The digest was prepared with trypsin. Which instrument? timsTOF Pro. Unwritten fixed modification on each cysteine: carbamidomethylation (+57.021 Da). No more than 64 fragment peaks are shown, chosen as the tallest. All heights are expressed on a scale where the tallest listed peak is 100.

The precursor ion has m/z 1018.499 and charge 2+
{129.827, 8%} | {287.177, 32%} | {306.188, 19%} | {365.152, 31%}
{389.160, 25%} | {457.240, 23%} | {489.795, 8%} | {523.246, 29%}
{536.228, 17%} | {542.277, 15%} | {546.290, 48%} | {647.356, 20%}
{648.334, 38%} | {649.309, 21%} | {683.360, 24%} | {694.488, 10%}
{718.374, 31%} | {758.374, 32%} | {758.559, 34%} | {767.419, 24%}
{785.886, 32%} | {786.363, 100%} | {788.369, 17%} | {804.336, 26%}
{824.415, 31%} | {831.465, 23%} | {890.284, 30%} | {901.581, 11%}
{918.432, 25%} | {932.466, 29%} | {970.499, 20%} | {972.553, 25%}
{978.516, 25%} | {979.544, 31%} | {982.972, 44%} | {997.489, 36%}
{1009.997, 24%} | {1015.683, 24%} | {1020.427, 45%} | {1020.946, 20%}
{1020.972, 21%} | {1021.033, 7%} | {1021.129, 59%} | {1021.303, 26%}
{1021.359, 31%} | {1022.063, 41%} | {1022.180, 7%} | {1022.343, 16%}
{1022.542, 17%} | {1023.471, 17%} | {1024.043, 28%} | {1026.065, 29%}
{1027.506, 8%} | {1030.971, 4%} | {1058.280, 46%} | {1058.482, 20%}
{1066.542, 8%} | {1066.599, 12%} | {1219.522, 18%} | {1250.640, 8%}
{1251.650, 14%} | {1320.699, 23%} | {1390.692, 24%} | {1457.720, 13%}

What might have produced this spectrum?
  ATSEIFHGQSFLATGSNLR, probability 98%

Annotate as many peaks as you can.
- b4, 389.160
- y5, 546.290
- y6, 647.356
- b6, 649.309
- y7, 718.374
- a7, 758.374
- b7, 786.363
- y15^2, 824.415
- y8, 831.465
- y17^2, 932.466
- y9, 978.516
- y18^2, 982.972
- precursor-NH3^2, 1009.997
- b10, 1058.482
- y12, 1250.640

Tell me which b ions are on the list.
b4, b6, b7 and b10.

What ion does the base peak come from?
The signal at m/z 786.363 is annotated b7: the first 7 residues (ATSEIFH), charge 1+.

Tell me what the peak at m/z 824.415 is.
You are looking at y15^2 at m/z 824.415, which corresponds to the last 15 residues (IFHGQSFLATGSNLR), charge 2+.

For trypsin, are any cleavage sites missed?
No, none.